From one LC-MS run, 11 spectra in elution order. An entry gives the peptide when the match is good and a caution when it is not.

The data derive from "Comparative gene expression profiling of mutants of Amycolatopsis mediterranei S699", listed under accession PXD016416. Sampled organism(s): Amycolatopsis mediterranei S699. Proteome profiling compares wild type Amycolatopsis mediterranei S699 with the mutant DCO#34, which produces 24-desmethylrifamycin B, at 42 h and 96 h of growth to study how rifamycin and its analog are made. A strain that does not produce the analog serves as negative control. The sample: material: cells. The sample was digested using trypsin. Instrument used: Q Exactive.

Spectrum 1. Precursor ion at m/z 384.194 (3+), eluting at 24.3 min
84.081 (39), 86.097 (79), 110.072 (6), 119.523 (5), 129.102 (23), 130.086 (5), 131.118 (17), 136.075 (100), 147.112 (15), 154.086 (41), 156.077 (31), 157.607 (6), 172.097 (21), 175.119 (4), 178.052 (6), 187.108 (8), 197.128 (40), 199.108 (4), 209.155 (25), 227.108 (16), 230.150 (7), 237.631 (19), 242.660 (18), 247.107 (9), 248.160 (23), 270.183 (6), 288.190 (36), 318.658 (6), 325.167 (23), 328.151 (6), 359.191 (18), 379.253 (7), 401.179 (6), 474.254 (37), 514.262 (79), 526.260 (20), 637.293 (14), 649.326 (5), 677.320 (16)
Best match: IREDYPETK
Reliability: 0.90
Also possible: none found
Peak annotations: [(147.11, "y1"), (248.16, "y2"), (474.25, "y4"), (237.63, "y4++"), (514.26, "b4"), (677.32, "b5"), (129.10, "y1-H2O"), (130.09, "y1-NH3"), (230.15, "y2-H2O"), (359.19, "y3-H2O"), (649.33, "a5"), (328.15, "int. PET"), (401.18, "int. RED"), (84.08, "imm K-NH3"), (86.10, "imm L/I"), (136.08, "imm Y")]

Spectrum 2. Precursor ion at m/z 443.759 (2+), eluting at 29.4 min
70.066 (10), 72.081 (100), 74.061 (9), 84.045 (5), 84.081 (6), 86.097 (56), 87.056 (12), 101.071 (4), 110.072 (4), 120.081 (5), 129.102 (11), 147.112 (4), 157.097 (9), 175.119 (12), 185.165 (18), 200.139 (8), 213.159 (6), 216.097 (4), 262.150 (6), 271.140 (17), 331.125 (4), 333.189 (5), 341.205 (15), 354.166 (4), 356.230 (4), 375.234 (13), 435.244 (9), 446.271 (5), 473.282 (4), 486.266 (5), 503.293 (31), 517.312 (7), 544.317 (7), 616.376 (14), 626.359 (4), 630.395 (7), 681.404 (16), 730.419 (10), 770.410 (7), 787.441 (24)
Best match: VGNIQLSR
Reliability: 0.99
Also possible: none found
Peak annotations: [(175.12, "y1"), (262.15, "y2"), (375.23, "y3"), (503.29, "y4"), (616.38, "y5"), (730.42, "y6"), (787.44, "y7"), (157.10, "b2"), (271.14, "b3"), (486.27, "y4-NH3"), (770.41, "y7-NH3"), (129.10, "a2"), (435.24, "prec-NH3++"), (72.08, "imm V"), (84.05, "imm Q-NH3"), (86.10, "imm L/I"), (87.06, "imm N"), (101.07, "imm Q")]

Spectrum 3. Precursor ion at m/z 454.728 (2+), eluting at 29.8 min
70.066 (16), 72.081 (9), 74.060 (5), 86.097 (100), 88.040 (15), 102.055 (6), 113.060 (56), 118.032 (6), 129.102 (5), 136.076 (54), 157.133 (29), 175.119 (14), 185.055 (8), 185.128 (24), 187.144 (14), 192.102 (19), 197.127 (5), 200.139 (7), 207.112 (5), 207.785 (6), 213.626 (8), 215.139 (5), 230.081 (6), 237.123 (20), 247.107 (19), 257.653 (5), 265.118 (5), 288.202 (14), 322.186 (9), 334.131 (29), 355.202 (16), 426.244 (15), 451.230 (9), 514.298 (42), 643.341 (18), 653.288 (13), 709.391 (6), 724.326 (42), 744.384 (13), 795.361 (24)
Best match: IAASDEFR
Reliability: 0.99
Also possible: none found
Peak annotations: [(175.12, "y1"), (322.19, "y2"), (451.23, "y3"), (653.29, "y5"), (724.33, "y6"), (795.36, "y7"), (185.13, "b2"), (157.13, "a2"), (86.10, "imm L/I"), (88.04, "imm D"), (102.06, "imm E")]

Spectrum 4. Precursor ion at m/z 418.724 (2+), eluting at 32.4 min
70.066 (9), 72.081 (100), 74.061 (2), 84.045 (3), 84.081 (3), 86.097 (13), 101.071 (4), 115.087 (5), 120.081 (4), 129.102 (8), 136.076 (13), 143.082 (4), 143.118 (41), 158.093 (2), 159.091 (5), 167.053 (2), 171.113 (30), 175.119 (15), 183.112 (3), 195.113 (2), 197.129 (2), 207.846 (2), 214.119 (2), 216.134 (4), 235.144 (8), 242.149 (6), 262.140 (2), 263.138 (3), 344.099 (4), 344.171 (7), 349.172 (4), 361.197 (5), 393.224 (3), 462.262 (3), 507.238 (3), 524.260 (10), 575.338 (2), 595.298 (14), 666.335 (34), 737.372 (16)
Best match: VAAAYWR
Reliability: 0.99
Also possible: none found
Peak annotations: [(175.12, "y1"), (361.20, "y2"), (524.26, "y3"), (595.30, "y4"), (666.34, "y5"), (737.37, "y6"), (171.11, "b2"), (242.15, "b3"), (158.09, "y1-NH3"), (344.17, "y2-NH3"), (507.24, "y3-NH3"), (143.12, "a2"), (115.09, "int. AA-CO"), (143.08, "int. AA"), (214.12, "int. AAA"), (72.08, "imm V"), (136.08, "imm Y"), (159.09, "imm W")]

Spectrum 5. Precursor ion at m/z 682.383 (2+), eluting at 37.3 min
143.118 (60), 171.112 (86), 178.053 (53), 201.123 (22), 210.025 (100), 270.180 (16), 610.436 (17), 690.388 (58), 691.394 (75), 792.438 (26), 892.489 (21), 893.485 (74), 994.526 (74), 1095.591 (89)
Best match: AVVTTTTPIAAYR
Reliability: 0.90
Also possible: none found
Peak annotations: [(690.39, "y6"), (892.49, "y8"), (171.11, "b2"), (270.18, "b3"), (143.12, "a2")]

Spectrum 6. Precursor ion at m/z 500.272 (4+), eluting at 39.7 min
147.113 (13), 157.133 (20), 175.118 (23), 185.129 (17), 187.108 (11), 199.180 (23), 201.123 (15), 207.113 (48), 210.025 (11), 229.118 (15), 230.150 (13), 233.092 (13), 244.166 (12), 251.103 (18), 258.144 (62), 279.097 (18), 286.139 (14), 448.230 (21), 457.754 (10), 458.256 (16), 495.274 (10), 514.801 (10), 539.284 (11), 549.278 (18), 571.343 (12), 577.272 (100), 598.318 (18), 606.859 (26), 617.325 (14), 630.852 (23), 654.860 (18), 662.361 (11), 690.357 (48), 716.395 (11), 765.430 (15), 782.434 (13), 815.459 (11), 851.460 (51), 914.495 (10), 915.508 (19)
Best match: RSFGELLDTKPEHLVEK
Reliability: 0.90
Also possible: none found
Peak annotations: [(147.11, "y1"), (851.46, "y7"), (598.32, "y10++"), (654.86, "y11++"), (448.23, "b4"), (577.27, "b5"), (690.36, "b6"), (258.14, "y2-H2O"), (549.28, "a5"), (662.36, "a6")]

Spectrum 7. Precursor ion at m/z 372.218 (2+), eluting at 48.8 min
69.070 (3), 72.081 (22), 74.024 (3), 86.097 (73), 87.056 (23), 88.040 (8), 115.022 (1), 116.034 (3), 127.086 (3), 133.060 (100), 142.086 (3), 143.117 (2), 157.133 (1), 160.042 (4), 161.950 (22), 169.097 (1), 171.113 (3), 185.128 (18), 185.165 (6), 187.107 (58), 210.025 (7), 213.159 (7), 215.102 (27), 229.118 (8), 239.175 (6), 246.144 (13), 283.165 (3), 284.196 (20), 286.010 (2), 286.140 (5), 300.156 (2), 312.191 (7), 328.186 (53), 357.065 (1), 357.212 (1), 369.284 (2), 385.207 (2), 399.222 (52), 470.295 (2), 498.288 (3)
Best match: DVLAVIN
Reliability: 0.98
Also possible: none found
Peak annotations: [(133.06, "y1"), (246.14, "y2"), (215.10, "b2"), (328.19, "b3"), (399.22, "b4"), (498.29, "b5"), (116.03, "y1-NH3"), (229.12, "y2-NH3"), (88.04, "a1"), (187.11, "a2"), (470.30, "a5"), (143.12, "int. AV-CO"), (157.13, "int. LA-CO"), (171.11, "int. AV"), (185.13, "int. LA"), (185.17, "int. VL-CO"), (213.16, "int. VL"), (284.20, "int. VLA"), (72.08, "imm V"), (86.10, "imm L/I"), (87.06, "imm N")]

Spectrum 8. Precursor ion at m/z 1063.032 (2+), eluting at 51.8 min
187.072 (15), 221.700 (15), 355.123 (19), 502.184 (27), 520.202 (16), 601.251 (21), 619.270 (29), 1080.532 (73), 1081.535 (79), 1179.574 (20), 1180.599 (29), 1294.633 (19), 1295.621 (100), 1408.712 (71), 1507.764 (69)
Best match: EGGEFVVIDVGSLNGTYVNR
Reliability: 0.90
Also possible: none found
Peak annotations: [(1080.53, "y10"), (1294.63, "y12"), (187.07, "b2"), (520.20, "b5"), (619.27, "b6"), (355.12, "b4-H2O"), (1081.54, "y10 isotope")]

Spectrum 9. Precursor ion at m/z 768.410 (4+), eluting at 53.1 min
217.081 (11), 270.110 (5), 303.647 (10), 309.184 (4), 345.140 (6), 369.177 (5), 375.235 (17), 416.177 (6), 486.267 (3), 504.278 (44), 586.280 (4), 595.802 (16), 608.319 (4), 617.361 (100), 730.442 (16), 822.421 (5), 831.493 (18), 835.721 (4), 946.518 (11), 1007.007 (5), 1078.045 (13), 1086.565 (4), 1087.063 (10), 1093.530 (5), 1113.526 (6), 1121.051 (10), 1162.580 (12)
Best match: AVSEQALSLPVHPHLTESDLDTIIETVR
Reliability: 0.90
Also possible: none found
Peak annotations: [(375.24, "y3"), (504.28, "y4"), (617.36, "y5"), (309.18, "y5++"), (730.44, "y6"), (831.49, "y7"), (946.52, "y8"), (1086.57, "y19++"), (586.28, "b6"), (486.27, "y4-H2O"), (1078.05, "y19-NH3++"), (369.18, "b4-H2O"), (608.32, "b12-NH3++"), (1162.58, "b22-NH3++"), (217.08, "int. SE"), (345.14, "int. SEQ"), (416.18, "int. SEQA")]

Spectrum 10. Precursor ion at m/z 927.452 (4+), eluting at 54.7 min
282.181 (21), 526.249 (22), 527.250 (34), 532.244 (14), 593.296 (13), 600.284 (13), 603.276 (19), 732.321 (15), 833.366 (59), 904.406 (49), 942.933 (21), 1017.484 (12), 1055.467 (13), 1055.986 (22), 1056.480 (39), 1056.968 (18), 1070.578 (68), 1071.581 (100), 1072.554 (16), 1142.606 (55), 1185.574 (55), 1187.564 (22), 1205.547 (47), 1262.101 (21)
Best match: IFWDNAYAVHHLTDAEPELADLPALATEAGNADR
Reliability: 0.60
Also possible: none found
Peak annotations: [(532.24, "y5"), (603.28, "y6"), (732.32, "y7"), (833.37, "y8"), (904.41, "y9"), (1017.48, "y10"), (1185.57, "y12"), (593.30, "y12++"), (1055.47, "b18++"), (600.28, "b10-H2O++"), (282.18, "int. LPA"), (526.25, "int. PELAD")]

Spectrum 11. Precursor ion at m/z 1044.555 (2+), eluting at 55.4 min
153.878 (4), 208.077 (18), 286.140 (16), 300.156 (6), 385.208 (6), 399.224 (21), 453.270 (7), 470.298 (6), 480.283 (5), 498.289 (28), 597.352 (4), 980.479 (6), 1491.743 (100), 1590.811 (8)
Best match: VLGEVVPTAEITNYDLGAAR
Reliability: 0.60
Also possible: none found
Peak annotations: [(980.48, "y9"), (1491.74, "y14"), (1590.81, "y15"), (399.22, "b4"), (498.29, "b5"), (480.28, "b5-H2O"), (470.30, "a5"), (286.14, "int. GEV"), (300.16, "int. LGE"), (385.21, "int. GEVV")]